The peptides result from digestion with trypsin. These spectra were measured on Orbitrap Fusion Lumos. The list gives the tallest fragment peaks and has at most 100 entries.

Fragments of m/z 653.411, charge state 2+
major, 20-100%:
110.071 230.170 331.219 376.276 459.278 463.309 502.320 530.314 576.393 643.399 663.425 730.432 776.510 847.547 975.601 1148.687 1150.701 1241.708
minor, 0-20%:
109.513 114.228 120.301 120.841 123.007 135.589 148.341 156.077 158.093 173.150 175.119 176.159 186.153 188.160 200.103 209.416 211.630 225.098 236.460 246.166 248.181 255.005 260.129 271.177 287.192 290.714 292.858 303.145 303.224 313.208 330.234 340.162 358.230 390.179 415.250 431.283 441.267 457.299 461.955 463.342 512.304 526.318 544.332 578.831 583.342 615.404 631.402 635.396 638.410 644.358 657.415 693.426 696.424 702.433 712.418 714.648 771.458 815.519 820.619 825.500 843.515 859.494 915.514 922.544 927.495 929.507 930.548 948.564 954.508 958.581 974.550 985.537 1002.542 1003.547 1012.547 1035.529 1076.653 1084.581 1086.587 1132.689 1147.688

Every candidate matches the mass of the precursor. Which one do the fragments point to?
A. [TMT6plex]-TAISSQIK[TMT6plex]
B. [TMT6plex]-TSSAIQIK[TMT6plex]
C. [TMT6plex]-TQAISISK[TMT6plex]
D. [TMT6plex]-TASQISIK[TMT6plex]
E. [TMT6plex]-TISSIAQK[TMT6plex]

C
How many b and y ions does each candidate match? 4 for A, 4 for B, 14 for C, 6 for D and 4 for E.

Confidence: almost certain
Assignments: y1 376.276, y2 463.309, y3 576.393, y4 663.425, y5 776.510, y6 847.547, y7 975.601, b1 331.219, b2 459.278, b3 530.314, b4 643.399, b5 730.432, b6 843.515, b7 930.548, y7-17 958.581, b2-18 441.267, b3-18 512.304, b5-18 712.418, b6-18 825.500, a1 303.224, a2 431.283, a3 502.320, a4 615.404, a5 702.433, a6 815.519, internal QA 200.103, cleaved tag 230.170